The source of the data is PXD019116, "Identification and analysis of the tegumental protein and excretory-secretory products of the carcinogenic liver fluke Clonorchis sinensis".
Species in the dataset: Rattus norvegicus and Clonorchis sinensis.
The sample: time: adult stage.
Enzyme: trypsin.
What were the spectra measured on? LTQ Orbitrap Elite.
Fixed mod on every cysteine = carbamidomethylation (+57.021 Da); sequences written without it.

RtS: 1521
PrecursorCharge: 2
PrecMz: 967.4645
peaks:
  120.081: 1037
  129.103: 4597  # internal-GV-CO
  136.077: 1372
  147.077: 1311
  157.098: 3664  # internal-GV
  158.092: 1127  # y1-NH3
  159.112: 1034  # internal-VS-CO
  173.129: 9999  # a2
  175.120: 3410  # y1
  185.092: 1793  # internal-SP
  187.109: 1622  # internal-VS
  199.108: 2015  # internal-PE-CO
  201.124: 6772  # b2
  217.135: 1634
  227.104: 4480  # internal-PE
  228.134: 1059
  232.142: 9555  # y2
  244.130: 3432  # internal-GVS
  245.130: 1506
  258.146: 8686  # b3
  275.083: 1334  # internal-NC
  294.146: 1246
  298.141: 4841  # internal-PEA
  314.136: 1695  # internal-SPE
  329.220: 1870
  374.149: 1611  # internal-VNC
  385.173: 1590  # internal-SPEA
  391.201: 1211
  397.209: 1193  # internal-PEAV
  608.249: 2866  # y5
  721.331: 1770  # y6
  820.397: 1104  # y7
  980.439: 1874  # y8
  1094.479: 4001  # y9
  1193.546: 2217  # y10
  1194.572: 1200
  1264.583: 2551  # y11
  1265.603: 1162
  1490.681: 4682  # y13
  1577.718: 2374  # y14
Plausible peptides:
* SIGVSPEAVNCVICTDGR, 99%
PTMs: only the fixed ones
Theoretical neutral mass: 1932.9033 Da
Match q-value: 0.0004
Source protein: Metallo-beta-lactamase domain-containing protein 1 (CLF_110437, G7YKQ7)
Location: 59-76
Organism: Clonorchis sinensis
Neutral mass: 1932.914 Da